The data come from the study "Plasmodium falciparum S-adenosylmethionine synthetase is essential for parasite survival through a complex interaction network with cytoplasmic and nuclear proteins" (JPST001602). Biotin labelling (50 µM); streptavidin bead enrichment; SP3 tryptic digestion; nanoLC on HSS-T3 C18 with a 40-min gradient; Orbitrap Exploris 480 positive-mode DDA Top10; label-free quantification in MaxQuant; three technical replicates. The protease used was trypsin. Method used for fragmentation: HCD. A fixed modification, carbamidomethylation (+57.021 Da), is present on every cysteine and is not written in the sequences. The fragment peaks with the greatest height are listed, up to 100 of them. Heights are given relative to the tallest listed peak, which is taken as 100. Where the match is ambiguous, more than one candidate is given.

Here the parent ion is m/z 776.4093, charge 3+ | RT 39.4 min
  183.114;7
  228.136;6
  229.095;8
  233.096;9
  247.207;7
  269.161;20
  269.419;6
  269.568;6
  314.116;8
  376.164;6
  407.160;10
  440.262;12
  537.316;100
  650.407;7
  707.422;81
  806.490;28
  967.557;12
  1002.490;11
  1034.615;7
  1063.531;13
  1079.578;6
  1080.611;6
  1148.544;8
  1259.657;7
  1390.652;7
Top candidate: EMASDNKLLGSFDLVGIPPAPR
Posterior probability: 90%
Lower-ranked matches: none close
Modified residues: none | Formula: C103H167N27O32S | Error: +3.0 ppm | Intensity explained: 75% | Bond coverage: 7 of 21 | Stretches of unproven order: E1-L9, G10-F12, D13-L14, P19-R22
Peak assignments:
- y_5, 537.316
- y_7, 707.422
- y_8, 806.490
- y_5++, 269.161
- y_4, 440.262
- b_9, 1002.490
- internal GSFD, 407.160
- a_2, 233.096
- b_3-H2O, 314.116
- y_10, 1034.615
- y_6, 650.407
- b_13-H2O, 1390.652